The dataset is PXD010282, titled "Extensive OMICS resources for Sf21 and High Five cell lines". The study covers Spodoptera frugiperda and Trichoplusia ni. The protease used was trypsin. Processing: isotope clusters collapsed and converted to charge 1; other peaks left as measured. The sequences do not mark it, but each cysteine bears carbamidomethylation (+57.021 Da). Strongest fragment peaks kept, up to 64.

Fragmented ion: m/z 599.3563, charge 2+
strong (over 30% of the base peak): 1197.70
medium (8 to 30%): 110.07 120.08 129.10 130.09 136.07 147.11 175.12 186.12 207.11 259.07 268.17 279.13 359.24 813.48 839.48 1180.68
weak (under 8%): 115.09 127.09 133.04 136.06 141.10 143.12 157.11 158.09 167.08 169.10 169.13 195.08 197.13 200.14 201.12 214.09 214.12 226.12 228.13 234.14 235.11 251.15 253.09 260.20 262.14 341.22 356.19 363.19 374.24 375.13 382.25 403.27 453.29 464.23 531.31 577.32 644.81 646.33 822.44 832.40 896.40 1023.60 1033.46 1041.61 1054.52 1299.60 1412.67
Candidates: {"RNQVLLDLAR": "90%"}
PTMs: none
Monoisotopic mass: 1196.6990 Da
Share of listed intensity explained: 12%
Order not shown by the fragments: N2-D7, L8-A9
Peak identities:
157.11 → y1-18
158.09 → y1-17
175.12 → y1
359.24 → y3
822.44 → b7-17
839.48 → b7
1023.60 → b9
1041.61 → y9